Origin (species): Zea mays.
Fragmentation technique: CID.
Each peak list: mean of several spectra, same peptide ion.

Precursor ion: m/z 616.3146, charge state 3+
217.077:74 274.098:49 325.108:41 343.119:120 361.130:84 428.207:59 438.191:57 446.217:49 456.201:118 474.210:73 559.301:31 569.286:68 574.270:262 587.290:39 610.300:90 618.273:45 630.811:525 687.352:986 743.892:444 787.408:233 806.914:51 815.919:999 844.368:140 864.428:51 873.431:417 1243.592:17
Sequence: TDGSILLFRPEENAER
P(correct): 99%
Mods: none; Monoisotopic mass: 1845.9221 Da; Matched intensity: 97%; Order taken from the database: F8-R9, P10-E11, E12-R16
Fragment matches: 217.077 (b2); 274.098 (b3); 343.119 (b4-H2O); 361.130 (b4); 446.217 (a5); 456.201 (b5-H2O); 474.210 (b5); 559.301 (a6); 569.286 (b6-H2O); 574.270 (y9 2+); 587.290 (b6); 610.300 (precursor-H2O 3+); 618.273 (y5); 630.811 (y10 2+); 687.352 (y11 2+); 743.892 (y12 2+); 787.408 (y13 2+); 806.914 (y14-H2O 2+); 815.919 (y14 2+); 844.368 (y7); 864.428 (y15-H2O 2+); 873.431 (y15 2+); 1243.592 (y10-NH3)